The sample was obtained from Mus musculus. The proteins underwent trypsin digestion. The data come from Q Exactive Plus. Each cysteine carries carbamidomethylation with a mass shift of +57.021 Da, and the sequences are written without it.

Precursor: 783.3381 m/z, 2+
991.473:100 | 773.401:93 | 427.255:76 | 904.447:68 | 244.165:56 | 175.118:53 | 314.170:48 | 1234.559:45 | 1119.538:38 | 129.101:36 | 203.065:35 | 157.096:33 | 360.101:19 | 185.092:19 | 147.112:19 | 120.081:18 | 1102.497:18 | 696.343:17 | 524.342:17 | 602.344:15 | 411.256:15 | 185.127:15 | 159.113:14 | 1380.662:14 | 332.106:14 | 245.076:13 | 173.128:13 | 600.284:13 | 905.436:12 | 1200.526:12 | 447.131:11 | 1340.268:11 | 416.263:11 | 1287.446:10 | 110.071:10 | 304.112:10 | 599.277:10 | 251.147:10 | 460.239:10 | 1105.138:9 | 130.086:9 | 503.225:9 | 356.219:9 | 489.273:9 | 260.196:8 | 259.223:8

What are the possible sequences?
SN[Deamidated]EDQSMGNWQIR
Probability: 0.98
Runners-up: none

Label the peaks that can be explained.
y1	175.118
b2	203.065
N[Deamidated]E internal	245.076
a3	304.112
b3	332.106
N[Deamidated]ED internal	360.101
y3	416.263
b4	447.131
y4	602.344
y6	773.401
y7	904.447
y8	991.473
y9-NH3	1102.497
y9	1119.538
y10	1234.559